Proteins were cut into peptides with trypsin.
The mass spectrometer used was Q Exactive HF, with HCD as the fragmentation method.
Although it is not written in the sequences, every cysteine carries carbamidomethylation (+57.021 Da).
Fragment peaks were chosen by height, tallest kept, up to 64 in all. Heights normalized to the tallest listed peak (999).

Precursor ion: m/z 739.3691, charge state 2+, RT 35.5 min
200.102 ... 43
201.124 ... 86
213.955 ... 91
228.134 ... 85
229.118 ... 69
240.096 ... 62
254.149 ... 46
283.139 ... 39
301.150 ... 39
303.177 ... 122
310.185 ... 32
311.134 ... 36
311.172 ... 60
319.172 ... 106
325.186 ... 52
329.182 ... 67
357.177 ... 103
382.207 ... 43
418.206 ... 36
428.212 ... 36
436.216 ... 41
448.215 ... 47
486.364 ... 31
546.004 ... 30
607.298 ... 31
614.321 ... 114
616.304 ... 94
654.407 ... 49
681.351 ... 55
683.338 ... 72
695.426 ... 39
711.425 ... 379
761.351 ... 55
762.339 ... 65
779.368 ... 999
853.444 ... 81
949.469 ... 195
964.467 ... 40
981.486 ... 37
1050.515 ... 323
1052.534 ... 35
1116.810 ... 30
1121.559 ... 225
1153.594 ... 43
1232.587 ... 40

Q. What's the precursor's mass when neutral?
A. From (m/z − 1.00728) × 2 we get 1476.724 Da.

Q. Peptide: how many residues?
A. 13 residues.

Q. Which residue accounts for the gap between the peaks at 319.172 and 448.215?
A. Gap of 129.043 observed, consistent with residue mass 129.043 for glutamate (E).

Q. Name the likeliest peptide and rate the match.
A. VEQATK(+42.01)PSFESGR
Estimated confidence: near certain, 99%

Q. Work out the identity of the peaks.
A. 779.37 -> y7 | 1050.52 -> y9 | 1121.56 -> y10 | 949.47 -> y8 | 319.17 -> y3 | 357.18 -> b3 | 616.30 -> y11-H2O++ | 201.12 -> a2 | 229.12 -> b2 | 329.18 -> a3 | 762.34 -> y7-NH3 | 761.35 -> y7-H2O | 681.35 -> b6-H2O | 448.22 -> y4 | 200.10 -> internal-QA | 1232.59 -> y11-NH3 | 283.14 -> internal-QAT-H2O | 301.15 -> internal-QAT | 428.21 -> b4

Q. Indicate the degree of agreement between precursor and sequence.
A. Theory gives m/z 739.3677; the error is then +1.9 ppm.

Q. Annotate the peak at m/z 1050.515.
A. m/z 1050.515 is y9: the last 9 residues (TKPSFESGR), charge 1+.

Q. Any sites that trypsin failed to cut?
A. Missed sites: 0.